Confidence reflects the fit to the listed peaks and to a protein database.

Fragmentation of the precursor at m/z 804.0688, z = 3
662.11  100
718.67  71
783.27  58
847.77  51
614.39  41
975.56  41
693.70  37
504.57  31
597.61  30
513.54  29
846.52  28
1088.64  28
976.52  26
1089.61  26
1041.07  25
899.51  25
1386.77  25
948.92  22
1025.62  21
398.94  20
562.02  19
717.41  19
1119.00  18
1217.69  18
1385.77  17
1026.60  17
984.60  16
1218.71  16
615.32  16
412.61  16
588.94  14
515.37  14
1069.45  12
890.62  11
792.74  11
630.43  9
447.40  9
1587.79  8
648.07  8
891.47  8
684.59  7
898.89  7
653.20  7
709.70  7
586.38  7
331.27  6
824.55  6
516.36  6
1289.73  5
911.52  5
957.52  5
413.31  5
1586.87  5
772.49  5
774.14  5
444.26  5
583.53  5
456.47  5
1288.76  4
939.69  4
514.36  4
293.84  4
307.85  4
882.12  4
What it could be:
1) (+229.16)-C(+57.02)SHPLSNPAELEESDALGVR 99%
Modified residues: a TMT 6/10/11-plex tag on the N-terminus and carbamidomethylation on C1
Calculated monoisotopic mass: 2409.1797 Da
Mass error: +2.0 ppm
Matched intensity: 74%
Cleavages seen: 16 of 19
Taxon: Homo sapiens
Precursor neutral mass: 2409.185 Da
Termini: one end was not made by the enzyme
Residues the ladder does not order: C1-H3, P4-L5
Assigned peaks:
- b10^2, 662.11
- b11^2, 718.67
- b12^2, 783.27
- b13^2, 847.77
- b3, 614.39
- y9, 975.56
- y13^2, 693.70
- b9^2, 597.61
- b7^2, 513.54
- y8, 846.52
- y10, 1088.64
- y9+i, 976.52
- b15^2, 948.92
- b7, 1025.62
- b8^2, 562.02
- y7, 717.41
- b19^2, 1119.00
- y11, 1217.69
- y13, 1385.77
- b7+i, 1026.60
- y11+i, 1218.71
- b3+i, 615.32
- y5, 515.37
- b18^2, 1069.45
- y6, 630.43
- y13-H2O^2, 684.59
- y17^2, 898.89
- a3, 586.38
- y3, 331.27
- b5, 824.55
- y5+i, 516.36
- b6, 911.52
- y9-H2O, 957.52
- y15, 1586.87
- b12-H2O^2, 774.14
- y4, 444.26
- b6^2, 456.47
- y12, 1288.76
- b15-H2O^2, 939.69
- b3^2, 307.85
- b14-H2O^2, 882.12

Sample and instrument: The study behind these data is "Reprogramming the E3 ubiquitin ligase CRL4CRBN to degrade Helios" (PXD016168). The sample is from Homo sapiens. Enzyme used for proteolysis: trypsin. Peptides were fragmented with CID and the spectra were recorded on Orbitrap Fusion Lumos. Fragment m/z values are accurate only to about 0.5.